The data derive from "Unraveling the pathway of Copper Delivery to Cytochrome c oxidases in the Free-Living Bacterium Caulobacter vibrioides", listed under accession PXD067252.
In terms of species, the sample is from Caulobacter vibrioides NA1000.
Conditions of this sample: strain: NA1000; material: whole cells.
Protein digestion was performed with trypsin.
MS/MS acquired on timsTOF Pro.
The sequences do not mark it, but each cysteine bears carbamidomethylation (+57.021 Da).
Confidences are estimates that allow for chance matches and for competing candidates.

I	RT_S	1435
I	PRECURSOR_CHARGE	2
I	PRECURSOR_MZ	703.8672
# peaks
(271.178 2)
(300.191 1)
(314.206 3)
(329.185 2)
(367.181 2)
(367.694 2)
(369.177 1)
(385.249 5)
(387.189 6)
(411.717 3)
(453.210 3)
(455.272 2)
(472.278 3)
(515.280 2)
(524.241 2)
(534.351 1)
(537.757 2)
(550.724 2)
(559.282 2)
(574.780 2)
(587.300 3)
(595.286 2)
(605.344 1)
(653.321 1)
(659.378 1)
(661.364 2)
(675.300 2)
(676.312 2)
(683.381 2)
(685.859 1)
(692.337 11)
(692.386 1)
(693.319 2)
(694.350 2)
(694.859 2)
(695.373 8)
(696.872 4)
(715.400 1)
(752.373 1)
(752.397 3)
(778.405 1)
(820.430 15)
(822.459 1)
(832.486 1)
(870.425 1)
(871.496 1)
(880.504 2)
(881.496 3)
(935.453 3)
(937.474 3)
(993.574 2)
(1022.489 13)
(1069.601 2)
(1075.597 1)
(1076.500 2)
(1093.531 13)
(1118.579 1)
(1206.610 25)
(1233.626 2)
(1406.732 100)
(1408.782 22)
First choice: TVIASDKPAAYDR 0.99
Elemental formula: C61H99N17O21
Calculated monoisotopic mass: 1405.7201 Da
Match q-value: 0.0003
Protein: RNA polymerase sigma factor RpoD (rpoD, P52324)
Neutral mass: 1405.720 Da
Specificity: one end was not made by the enzyme
Matched peaks:
| m/z | ion |
|---|---|
| 1406.73 | precursor |
| 1206.61 | y11 |
| 820.43 | y7 |
| 1093.53 | y10 |
| 1022.49 | y9 |
| 692.34 | y6 |
| 387.19 | IASD internal |
| 385.25 | b4 |
| 587.30 | b6 |
| 314.21 | b3 |
| 453.21 | y3 |
| 472.28 | b5 |
| 935.45 | y8 |
| 694.86 | precursor-18^2 |
| 675.30 | y6-17 |
| 595.29 | y5 |
| 524.24 | y4 |
| 1076.50 | y10-17 |
| 715.40 | b7 |